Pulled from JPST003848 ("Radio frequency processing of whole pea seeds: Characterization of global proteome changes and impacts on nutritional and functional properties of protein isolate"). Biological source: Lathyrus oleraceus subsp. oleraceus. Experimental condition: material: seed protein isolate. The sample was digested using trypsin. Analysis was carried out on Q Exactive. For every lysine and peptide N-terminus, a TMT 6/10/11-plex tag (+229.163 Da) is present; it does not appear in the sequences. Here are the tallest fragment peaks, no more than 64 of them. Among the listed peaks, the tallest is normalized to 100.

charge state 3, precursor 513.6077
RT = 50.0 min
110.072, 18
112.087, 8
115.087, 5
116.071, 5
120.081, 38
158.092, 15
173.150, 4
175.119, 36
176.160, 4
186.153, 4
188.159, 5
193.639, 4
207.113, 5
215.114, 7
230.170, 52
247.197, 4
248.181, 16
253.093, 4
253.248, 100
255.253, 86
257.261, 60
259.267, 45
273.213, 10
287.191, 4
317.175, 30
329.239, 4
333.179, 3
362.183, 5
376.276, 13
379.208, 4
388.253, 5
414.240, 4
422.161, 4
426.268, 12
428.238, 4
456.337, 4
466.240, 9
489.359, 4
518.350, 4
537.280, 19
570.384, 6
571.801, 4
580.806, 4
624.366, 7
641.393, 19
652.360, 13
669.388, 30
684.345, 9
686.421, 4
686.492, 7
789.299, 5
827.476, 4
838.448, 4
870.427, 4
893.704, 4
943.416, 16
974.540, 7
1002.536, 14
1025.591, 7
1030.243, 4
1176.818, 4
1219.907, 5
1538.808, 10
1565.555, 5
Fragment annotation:
| m/z | ion |
|---|---|
| 112.087 | R-NH3 immonium |
| 120.081 | F immonium |
| 158.092 | y1-NH3 |
| 175.119 | y1 |
| 193.639 | b1++ |
| 215.114 | y2-NH3 |
| 230.170 | intact tag |
| 362.183 | y3-NH3 |
| 379.208 | y3 |
| 426.268 | b2-NH3 |
| 428.238 | b5++ |
| 466.240 | y4 |
| 537.280 | y5 |
| 571.801 | b8-H2O++ |
| 580.806 | b8++ |
| 641.393 | a4 |
| 652.360 | b4-NH3 |
| 669.388 | b4 |
| 684.345 | y6 |
| 838.448 | b5-NH3 |
| 870.427 | y7 |
| 974.540 | a6 |
| 1002.536 | b6 |
| 1538.808 | prec |
Peptide matches:
  RGPEWFASFGR [very high]
Molecular formula: C69[13C]4H104N19[15N]O17 | Theoretical neutral mass: 1537.7993 Da | Error: +1.3 ppm | Explained intensity: 38% | Bonds covered: 7 of 10 | Protein: NADH dehydrogenase [ubiquinone] flavoprotein 1, mitochondrial (KIW84_061143, A0A9D5A4S4) | Residues: 277-287 | Taxon: Pisum sativum | Residues the ladder does not order: G2-E4, F9-G10